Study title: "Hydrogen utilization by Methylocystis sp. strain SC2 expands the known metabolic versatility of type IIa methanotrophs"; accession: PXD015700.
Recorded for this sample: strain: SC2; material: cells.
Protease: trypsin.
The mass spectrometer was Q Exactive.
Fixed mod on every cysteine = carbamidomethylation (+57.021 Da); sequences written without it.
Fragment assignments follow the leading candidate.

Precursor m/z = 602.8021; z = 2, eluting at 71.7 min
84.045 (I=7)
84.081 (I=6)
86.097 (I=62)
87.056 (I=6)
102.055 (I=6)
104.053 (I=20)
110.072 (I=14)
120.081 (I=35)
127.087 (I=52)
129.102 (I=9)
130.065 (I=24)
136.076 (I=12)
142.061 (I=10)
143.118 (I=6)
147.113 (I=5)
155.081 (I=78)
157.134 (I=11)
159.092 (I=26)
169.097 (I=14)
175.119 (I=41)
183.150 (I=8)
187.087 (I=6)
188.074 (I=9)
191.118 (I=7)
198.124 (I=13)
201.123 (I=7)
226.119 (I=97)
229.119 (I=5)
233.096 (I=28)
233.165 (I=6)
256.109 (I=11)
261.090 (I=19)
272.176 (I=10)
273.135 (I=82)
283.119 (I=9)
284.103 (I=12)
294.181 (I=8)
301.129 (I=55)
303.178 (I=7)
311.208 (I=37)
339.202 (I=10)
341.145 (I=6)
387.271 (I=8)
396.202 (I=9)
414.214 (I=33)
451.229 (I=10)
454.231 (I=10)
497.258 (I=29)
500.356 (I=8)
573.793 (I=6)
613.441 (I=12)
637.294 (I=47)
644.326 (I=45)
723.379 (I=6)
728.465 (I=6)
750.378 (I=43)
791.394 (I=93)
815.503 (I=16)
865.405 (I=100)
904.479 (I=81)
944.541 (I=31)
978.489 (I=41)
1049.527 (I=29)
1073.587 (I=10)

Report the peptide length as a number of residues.
It has 9 residues.

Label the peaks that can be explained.
175.119 y1 | 303.178 y2 | 497.258 y4 | 644.326 y5 | 791.394 y6 | 396.202 y6++ | 904.479 y7 | 301.129 b2 | 414.214 b3 | 283.119 b2-H2O | 284.103 b2-NH3 | 87.056 a1 | 273.135 a2 | 84.045 imm. Q-NH3 | 86.097 imm. L/I | 110.072 imm. H | 120.081 imm. F | 159.092 imm. W

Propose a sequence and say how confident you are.
NWLFFGHQR
Confidence in the match: 0.99
Next best: -
Looks chimeric with: GPAIDLGEFER, 2+, precursor 602.30. Ions: 155.081 b2 | 226.119 b3 | 339.202 b4 | 451.229 y3 | 454.231 b5 | 637.294 y5 | 750.378 y6 | 865.405 y7 | 978.489 y8 | 1049.527 y9